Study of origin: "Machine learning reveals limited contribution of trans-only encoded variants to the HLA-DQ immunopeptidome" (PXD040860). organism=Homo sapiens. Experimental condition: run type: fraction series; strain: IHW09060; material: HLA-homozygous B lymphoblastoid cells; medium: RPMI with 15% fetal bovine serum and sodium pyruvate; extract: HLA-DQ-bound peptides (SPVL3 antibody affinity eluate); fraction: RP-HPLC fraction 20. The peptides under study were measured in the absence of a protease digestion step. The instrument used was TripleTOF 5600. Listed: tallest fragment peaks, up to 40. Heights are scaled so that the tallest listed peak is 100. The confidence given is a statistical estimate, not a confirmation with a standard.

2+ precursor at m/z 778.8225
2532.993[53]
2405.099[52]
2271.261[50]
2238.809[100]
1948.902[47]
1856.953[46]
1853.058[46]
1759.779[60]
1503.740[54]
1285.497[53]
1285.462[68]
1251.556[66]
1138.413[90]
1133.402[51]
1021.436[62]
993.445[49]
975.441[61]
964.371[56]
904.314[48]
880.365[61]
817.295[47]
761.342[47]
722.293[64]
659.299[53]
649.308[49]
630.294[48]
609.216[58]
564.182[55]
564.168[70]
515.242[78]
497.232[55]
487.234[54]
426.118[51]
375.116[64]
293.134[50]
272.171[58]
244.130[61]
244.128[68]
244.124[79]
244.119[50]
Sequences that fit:
  SAIFSSGDDLGEDDE [strong, 90%]
Modified residues: none; Monoisotopic mass: 1555.6162 Da; Matched intensity: 24%; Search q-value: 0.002; Source protein: Sortilin-related receptor (SORL1, Q92673); Species: Homo sapiens; Neutral mass: 1555.630 Da; Order not fixed by the main ion series: S1-I3, G7-D9, G11-E15
Peaks accounted for: b3 at 272.171, int SGDD at 375.116, y5 at 564.182, b9 at 880.365, y9 at 964.371, b10-H2O at 975.441, b10 at 993.445, y11 at 1138.413, y12 at 1285.462